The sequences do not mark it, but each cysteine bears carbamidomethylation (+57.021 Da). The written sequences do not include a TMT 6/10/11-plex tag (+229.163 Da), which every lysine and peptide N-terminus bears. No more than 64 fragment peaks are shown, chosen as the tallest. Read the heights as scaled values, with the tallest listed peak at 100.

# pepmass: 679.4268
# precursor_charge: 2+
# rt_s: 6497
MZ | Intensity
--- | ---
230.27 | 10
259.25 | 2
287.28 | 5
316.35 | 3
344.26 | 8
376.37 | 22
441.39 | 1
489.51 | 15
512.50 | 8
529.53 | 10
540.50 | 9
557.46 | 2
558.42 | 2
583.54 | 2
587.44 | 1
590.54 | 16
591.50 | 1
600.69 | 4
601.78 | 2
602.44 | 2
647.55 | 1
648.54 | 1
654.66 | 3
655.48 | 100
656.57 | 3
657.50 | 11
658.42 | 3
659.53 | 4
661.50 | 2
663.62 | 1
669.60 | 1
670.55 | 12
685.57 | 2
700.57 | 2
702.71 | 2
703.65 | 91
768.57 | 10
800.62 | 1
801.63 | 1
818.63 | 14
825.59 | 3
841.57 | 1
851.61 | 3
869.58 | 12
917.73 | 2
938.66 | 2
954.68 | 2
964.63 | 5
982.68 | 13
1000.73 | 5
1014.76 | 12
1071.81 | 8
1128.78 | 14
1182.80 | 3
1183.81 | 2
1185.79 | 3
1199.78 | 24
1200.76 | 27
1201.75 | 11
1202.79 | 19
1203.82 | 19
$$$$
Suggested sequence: GGPVDLTLK (prob. 99%)
Modified residues: only the fixed ones
Molecular formula: C56[13C]8H110N12[15N]2O17
Theoretical neutral mass: 1356.8382 Da
Matched intensity: 64%
Bonds covered: 8 of 8
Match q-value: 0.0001
From protein: Inhibitor of nuclear factor kappa-B kinase subunit alpha (CHUK, O15111)
Ions assigned: y1 376.37; y2 489.51; y3 590.54; y4 703.65; y5 818.63; y7 1014.76; y8 1071.81; b1 287.28; b2 344.26; b3 441.39; b4 540.50; b5 655.48; b6 768.57; b7 869.58; b8 982.68; y4-H2O 685.57; b7-H2O 851.61; b8-H2O 964.63; a2 316.35; a4 512.50; precursor-H2O 2+ 670.55; y3 13C 591.50; b5 13C 656.57

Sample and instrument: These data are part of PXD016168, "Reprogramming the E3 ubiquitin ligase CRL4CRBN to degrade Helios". Derived from Homo sapiens. Sample details: run type: fraction series; strain: Jurkat; material: cells; health: T-cell acute lymphoblastic leukemia cell line; time: 4 hours; tmt channels: vehicle (DMSO) x3, ALV1 1 µM, ALV2 1 µM; fraction: 19. Proteins were cut into peptides with trypsin. Tandem mass spectra were obtained on Orbitrap Fusion Lumos by means of CID fragmentation. Expect fragment mass errors of up to 0.5 m/z.